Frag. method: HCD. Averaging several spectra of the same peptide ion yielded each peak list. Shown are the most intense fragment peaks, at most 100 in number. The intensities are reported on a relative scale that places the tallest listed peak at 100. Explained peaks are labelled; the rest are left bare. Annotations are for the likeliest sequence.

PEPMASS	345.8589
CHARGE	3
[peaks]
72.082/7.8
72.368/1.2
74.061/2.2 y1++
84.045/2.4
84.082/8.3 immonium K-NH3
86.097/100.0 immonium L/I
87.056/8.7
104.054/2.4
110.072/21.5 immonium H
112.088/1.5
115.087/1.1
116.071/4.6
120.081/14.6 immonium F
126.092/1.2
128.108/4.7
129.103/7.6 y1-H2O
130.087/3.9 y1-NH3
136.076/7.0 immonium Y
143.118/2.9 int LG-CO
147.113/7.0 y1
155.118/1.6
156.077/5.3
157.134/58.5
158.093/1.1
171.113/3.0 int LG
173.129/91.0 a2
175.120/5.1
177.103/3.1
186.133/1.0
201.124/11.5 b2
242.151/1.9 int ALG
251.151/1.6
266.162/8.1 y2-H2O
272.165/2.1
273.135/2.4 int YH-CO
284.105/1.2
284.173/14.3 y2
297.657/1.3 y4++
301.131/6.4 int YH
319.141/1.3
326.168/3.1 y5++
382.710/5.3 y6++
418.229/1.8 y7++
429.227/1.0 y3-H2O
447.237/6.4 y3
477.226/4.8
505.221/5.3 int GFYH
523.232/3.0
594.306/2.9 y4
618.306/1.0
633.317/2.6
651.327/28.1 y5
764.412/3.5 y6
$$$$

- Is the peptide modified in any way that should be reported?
  None to report.

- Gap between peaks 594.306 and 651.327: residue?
  They sit 57.021 apart, and that matches glycine (G) (residue mass 57.021).

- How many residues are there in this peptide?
  Number of residues: 9.

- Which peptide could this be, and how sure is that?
  SLALGFYHK [firm, 99%]

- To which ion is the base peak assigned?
  m/z 86.097 is due to immonium L/I, that is, the immonium ion of leucine or isoleucine.

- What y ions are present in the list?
  y1, y2, y3, y4, y5, y6 and y7.